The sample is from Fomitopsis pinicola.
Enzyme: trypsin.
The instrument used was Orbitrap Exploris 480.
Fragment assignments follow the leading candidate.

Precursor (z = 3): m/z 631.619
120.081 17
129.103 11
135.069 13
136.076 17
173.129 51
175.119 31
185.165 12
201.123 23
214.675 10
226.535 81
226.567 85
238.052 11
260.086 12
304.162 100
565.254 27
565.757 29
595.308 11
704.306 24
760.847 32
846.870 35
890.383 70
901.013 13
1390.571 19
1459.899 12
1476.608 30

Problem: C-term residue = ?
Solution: Residue: arginine (R).

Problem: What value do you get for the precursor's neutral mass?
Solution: Neutral mass = 3 × (m/z − 1.00728) = 1891.835 Da.

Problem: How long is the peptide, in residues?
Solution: Residues: 15.

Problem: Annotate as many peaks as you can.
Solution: 175.119 y1 +R | 304.162 y2 +E | 565.254 y8 2+ | 704.306 y10 2+ +YD | 760.847 y11 2+ +I | 846.870 y13 2+ +GD | 890.383 y14 2+ +S | 201.123 b2 +IS | 1390.571 y10-NH3 | 173.129 a2 | 260.086 int(SGD) | 136.076 immonium Y | 565.757 y8 2+ iso1

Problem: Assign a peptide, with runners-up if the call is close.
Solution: ISGDIYDNYNRYDER
Estimated confidence: 0.99

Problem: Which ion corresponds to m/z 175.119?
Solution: Ion: y1. m/z: 175.119. Corresponds to the last residue (R), charge 1+.